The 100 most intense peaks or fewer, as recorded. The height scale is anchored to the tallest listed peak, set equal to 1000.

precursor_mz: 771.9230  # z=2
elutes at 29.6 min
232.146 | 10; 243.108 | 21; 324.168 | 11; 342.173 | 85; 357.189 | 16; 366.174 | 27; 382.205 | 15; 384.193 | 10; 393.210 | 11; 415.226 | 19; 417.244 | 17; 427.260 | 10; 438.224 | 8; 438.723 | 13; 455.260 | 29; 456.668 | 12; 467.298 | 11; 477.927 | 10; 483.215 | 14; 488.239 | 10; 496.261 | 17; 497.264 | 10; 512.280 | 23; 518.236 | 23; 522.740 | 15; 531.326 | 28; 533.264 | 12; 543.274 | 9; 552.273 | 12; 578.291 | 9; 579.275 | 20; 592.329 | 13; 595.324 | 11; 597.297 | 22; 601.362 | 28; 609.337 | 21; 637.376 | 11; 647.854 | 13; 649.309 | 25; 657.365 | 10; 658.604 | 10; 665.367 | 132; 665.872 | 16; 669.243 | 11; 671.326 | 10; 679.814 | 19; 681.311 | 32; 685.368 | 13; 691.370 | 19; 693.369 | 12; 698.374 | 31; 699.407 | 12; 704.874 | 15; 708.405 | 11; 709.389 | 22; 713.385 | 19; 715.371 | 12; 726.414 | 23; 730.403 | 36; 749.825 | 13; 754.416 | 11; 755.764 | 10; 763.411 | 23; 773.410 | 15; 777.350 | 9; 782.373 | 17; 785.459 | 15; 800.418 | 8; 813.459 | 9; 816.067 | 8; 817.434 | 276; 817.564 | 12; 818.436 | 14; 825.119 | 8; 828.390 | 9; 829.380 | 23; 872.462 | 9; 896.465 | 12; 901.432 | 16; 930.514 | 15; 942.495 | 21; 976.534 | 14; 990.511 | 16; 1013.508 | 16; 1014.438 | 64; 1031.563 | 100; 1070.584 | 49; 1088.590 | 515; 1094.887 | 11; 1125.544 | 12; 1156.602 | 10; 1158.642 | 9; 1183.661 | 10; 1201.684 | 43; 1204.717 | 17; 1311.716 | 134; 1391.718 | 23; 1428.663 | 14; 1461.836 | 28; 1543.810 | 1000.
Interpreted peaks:
417.244,y4
601.362,y6
730.403,y7
817.434,y8
930.514,y9
1031.563,y10
1088.590,y11
1201.684,y12
665.367,y13^2+
342.173,b3
455.260,b4
512.280,b5
726.414,b7
942.495,b9
1013.508,b10
713.385,y7-17
357.189,y7-17^2+
800.418,y8-17
1070.584,y11-18
1183.661,y12-18
592.329,y12-18^2+
1311.716,y13-18
324.168,b3-18
438.224,b4-17
595.324,b6-18
708.405,b7-18
709.389,b7-17
427.260,a4
763.411,prec-17^2+
243.108,int NQ
665.872,y13^2+ 13C
818.436,y8 13C
Match: VNQIGTISEAIQAAK
Match probability: 0.99
Runners-up: nothing close
Mods: none | Elemental formula: C66H115N19O23 | Precursor mass error: -6.4 ppm | Cleavages seen: 10 of 14 | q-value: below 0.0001 | Protein: Enolase (PDIGIT_LOCUS14994, A0A9W4XRQ3) | Location: 348-362 | Species: Periconia digitata | Precursor neutral mass: 1541.831 Da

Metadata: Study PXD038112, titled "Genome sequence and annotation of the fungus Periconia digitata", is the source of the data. Sample source (organism): Periconia digitata. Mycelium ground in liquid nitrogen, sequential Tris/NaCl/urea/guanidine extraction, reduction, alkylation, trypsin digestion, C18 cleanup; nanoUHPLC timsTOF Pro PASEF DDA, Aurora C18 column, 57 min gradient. Experimental condition: strain: Y3 (CNCM I-4278); material: mycelium. Cleavage enzyme: trypsin. Spectra were acquired on timsTOF Pro.